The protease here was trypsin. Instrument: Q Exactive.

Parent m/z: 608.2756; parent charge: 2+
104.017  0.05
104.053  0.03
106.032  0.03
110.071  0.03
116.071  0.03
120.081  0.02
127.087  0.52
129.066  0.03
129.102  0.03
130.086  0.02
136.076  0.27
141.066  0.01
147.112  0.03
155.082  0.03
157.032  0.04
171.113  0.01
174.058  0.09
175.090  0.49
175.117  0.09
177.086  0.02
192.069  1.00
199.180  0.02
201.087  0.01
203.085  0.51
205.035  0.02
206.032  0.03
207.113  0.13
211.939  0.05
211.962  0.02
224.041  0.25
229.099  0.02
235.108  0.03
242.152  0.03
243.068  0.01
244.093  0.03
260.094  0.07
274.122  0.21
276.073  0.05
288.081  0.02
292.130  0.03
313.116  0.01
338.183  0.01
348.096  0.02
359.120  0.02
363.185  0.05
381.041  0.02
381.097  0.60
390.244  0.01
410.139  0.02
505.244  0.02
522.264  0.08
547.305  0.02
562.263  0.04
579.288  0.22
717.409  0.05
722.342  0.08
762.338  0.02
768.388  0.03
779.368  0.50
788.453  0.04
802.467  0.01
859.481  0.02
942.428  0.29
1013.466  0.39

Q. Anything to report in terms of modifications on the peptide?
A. Affirmative: methylation on E6.

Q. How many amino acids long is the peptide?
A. The peptide has 11 residues.

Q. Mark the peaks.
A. imm M at 104.053; int. GP-CO at 127.087; imm Y at 136.076; int. GP at 155.082; a2 at 175.090; y1 at 175.117; int. GE(+14.02) at 201.087; b2 at 203.085; int. AY-CO at 207.113; int. AY at 235.108; b3 at 274.122; int. AYG at 292.130; y2 at 338.183; y4-NH3 at 505.244; y4 at 522.264; y5-NH3 at 562.263; y5 at 579.288; y6 at 722.342; y7-NH3 at 762.338; y7 at 779.368; y8 at 942.428; y9 at 1013.466

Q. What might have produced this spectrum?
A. AMAYGE(+14.02)GPSYR (good)

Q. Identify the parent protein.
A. 2,3-bisphosphoglycerate-independent phosphoglycerate mutase (gpmI, P39773), residues 204 to 214.